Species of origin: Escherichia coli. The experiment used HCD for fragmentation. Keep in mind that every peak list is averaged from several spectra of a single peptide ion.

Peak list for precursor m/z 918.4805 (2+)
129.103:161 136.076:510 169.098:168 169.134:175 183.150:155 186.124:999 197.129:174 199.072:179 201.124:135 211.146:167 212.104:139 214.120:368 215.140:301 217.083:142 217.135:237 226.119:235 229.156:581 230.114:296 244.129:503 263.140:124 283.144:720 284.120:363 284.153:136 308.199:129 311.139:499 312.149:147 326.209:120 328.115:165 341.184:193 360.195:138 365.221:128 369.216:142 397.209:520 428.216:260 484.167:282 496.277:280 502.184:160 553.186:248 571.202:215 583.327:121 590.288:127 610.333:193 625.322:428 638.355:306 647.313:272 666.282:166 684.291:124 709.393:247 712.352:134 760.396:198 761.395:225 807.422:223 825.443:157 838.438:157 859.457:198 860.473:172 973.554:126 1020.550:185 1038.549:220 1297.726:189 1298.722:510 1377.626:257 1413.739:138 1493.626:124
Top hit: YFLDPDLLVLGNTNNK, 0.90
Modifications: none | Calculated monoisotopic mass: 1834.9465 Da | Share of listed intensity explained: 24% | Order not shown by the fragments: Y1-F2, L3-D4, P5-L8, N12-K16
Peak identities:
ion	m/z
a2	283.144
Imm-Y	136.076
y2-NH3	244.129
b2	311.139
y6	647.313
y7	760.396
y8	859.457
y12	1297.726
y8 M+1	860.473
internal DPD	328.115
y1-H2O	129.103
y5	590.288